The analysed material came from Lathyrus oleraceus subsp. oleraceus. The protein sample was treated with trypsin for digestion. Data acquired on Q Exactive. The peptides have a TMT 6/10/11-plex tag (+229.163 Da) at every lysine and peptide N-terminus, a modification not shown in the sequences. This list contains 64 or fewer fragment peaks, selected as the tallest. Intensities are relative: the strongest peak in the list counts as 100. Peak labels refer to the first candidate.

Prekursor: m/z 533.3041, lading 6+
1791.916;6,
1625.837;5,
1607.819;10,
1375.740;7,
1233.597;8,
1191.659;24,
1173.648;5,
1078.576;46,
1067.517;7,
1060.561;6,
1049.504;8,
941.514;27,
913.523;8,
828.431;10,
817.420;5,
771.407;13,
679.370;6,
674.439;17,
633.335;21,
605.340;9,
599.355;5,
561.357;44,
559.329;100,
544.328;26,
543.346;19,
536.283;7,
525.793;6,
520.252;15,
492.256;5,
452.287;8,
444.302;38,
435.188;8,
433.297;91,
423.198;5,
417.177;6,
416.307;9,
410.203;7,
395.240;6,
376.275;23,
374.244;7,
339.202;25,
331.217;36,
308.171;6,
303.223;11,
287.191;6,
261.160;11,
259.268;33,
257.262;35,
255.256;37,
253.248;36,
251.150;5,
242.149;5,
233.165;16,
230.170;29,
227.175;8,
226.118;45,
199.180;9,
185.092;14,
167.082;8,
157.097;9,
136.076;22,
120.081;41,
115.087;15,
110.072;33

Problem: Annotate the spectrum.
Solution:
y1: 376.275
y2: 433.297
y3: 561.357
y4: 674.439
b1: 331.217
b2: 444.302
b3: 559.329
b5: 771.407
b6: 828.431
b7: 941.514
b8: 1078.576
b9: 1191.659
b11: 1375.740
b13: 1625.837
y3-H2O: 543.346
y3-NH3: 544.328
b8-H2O: 1060.561
b9-H2O: 1173.648
b11-H2O++: 679.370
b13-H2O: 1607.819
b15-H2O: 1791.916
a1: 303.223
a2: 416.307
a7: 913.523
PS-CO internal: 157.097
PS-H2O internal: 167.082
PS internal: 185.092
LI-CO internal: 199.180
PQ internal: 226.118
LI internal: 227.175
IF-CO internal: 233.165
QL internal: 242.149
LH internal: 251.150
IF internal: 261.160
GLH internal: 308.171
PQL internal: 339.202
LIF internal: 374.244
PSPQ internal: 410.203
N(+0.98)GLH internal: 423.198
PSYS internal: 435.188
PQLI internal: 452.287
PN(+0.98)GLH internal: 520.252
PQLIF internal: 599.355
PN(+0.98)GLHL internal: 633.335
imm(H): 110.072
imm(F): 120.081
imm(Y): 136.076
intact tag: 230.170

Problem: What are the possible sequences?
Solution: TIDPN(+0.98)GLHLPSYSPSPQLIFIIQGK, high, 98%

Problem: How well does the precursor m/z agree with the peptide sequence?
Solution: Calculation gives m/z 533.3038, hence an error of +0.5 ppm.